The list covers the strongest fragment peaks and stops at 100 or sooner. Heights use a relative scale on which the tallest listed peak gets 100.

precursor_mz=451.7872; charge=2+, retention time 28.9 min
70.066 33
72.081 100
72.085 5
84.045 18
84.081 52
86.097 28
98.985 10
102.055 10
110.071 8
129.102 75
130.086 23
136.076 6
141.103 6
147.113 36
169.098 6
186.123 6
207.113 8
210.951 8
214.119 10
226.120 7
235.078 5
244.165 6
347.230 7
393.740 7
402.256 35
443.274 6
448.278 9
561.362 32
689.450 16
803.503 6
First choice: VNKLTSIK (prob. 99%)
Theoretical neutral mass: 901.5597 Da | Matched intensity: 74% | Bonds covered: 6 of 7 | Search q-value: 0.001 | Order not shown by the fragments: S6-I7
Fragment annotation:
m/z 72.081: V immonium
m/z 84.081: K-NH3 immonium
m/z 86.097: L/I immonium
m/z 129.102: y1-H2O
m/z 130.086: y1-NH3
m/z 147.113: y1
m/z 186.123: a2
m/z 214.119: b2
m/z 347.230: y3
m/z 393.740: y7-NH3^2
m/z 402.256: y7^2
m/z 443.274: precursor-NH3^2
m/z 448.278: y4
m/z 561.362: y5
m/z 803.503: y7

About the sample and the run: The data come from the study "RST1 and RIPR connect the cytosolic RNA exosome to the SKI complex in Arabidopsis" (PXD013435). In terms of species, the sample is from Arabidopsis thaliana. The proteins had been digested by trypsin. The mass spectrometer was Q Exactive.